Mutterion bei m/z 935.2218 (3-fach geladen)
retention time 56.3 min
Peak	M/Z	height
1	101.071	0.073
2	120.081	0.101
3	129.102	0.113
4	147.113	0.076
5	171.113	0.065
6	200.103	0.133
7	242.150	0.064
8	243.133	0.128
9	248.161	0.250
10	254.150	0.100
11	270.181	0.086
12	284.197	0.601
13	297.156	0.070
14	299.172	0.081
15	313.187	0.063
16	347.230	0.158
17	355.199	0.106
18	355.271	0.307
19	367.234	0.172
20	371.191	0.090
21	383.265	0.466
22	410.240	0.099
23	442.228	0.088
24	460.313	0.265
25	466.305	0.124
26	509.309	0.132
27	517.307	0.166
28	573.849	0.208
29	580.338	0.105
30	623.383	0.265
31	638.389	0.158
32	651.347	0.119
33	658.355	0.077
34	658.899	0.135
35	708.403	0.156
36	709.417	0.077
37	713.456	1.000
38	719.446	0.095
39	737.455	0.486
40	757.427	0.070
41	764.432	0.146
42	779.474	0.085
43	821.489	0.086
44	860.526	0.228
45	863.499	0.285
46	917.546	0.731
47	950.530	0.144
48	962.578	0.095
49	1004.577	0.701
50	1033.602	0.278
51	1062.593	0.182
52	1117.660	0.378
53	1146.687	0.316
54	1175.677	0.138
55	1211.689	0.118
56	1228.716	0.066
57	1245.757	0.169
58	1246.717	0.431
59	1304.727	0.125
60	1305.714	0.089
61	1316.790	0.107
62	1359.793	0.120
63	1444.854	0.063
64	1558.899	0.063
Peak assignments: 101.071 = imm(Q), 120.081 = imm(F), 129.102 = y1-H2O, 147.113 = y1, 171.113 = b2, 200.103 = internal-QA, 242.150 = internal-QL, 243.133 = internal-LE, 248.161 = y2, 254.150 = internal-VPG, 270.181 = internal-GIV, 284.197 = b3, 297.156 = internal-PQA, 299.172 = internal-VAQ, 313.187 = internal-QAL, 347.230 = y3, 355.199 = internal-VPGT, 355.271 = a4, 367.234 = internal-GIVP, 371.191 = internal-QLE, 383.265 = b4, 410.240 = internal-PQAL, 442.228 = internal-AQLE, 460.313 = y4, 466.305 = internal-PGVLV, 509.309 = internal-PQALV, 638.389 = b7, 713.456 = y7, 719.446 = b8-H2O, 737.455 = b8, 860.526 = y8, 917.546 = y9, 1004.577 = y10, 1033.602 = b11, 1117.660 = y11, 1146.687 = b12, 1245.757 = b13, 1316.790 = b14, 1359.793 = y13, 1444.854 = b15
Plausible peptides:
* LGIVPGTVPQALVAQLELSGFPGVLVTK, 99%
Modifications: none; Matched intensity: 72%; Bond coverage: 19 of 27; Protein: PDZ/DHR/GLGF domain protein (Amuc_1844, B2UN50); Position in protein: 56-83; Organism: Akkermansia muciniphila; Precursor neutral mass: 2802.644 Da; Order taken from the database: L1-G2, P5-T7, P9-A11, L16-E17, P22-V24

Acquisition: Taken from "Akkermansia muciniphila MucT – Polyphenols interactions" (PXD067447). Material from Akkermansia muciniphila ATCC BAA-835 was analysed. Experimental condition: strain: MucT (ATCC BAA-835); material: cells; medium: basal medium; treatment: vehicle control; time: 21 h. The sample was digested using trypsin. Mass spectrometer Orbitrap Exploris 480, fragmentation HCD.